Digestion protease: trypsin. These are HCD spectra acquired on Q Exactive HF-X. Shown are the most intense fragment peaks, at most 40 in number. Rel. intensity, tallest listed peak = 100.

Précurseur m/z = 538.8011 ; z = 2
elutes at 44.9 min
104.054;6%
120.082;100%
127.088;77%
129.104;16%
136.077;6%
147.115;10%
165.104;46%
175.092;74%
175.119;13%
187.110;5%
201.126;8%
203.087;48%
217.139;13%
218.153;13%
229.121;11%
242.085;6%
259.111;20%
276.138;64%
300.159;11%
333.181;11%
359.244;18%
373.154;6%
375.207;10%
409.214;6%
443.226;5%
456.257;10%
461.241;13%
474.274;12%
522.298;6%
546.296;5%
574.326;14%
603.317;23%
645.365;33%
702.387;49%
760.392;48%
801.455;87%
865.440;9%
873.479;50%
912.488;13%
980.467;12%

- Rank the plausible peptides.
  * FQVVEDIAR (confidence 0.90)

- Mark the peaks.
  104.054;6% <unknown>
120.082;100% <immonium F>
127.088;77% <unknown>
129.104;16% <unknown>
136.077;6% <unknown>
147.115;10% <unknown>
165.104;46% <unknown>
175.092;74% <unknown>
175.119;13% <y1+>
187.110;5% <unknown>
201.126;8% <VE-CO internal>
203.087;48% <unknown>
217.139;13% <unknown>
218.153;13% <unknown>
229.121;11% <VE internal>
242.085;6% <unknown>
259.111;20% <b2-NH3+>
276.138;64% <b2+>
300.159;11% <DIA internal>
333.181;11% <unknown>
359.244;18% <y3+>
373.154;6% <unknown>
375.207;10% <b3+>
409.214;6% <unknown>
443.226;5% <unknown>
456.257;10% <unknown>
461.241;13% <unknown>
474.274;12% <b4+>
522.298;6% <unknown>
546.296;5% <unknown>
574.326;14% <unknown>
603.317;23% <b5+>
645.365;33% <unknown>
702.387;49% <y6+>
760.392;48% <unknown>
801.455;87% <y7+>
865.440;9% <unknown>
873.479;50% <unknown>
912.488;13% <y8-NH3+>
980.467;12% <unknown>
Looks chimeric with: AMLDALQDAK (2+), giving y1+ at 147.115 | b2+ at 203.087 | y2+ at 218.153 | y3+ at 333.181 | y4+ at 461.241 | y5+ at 574.326 | y6+ at 645.365 | y7+ at 760.392 | y8+ at 873.479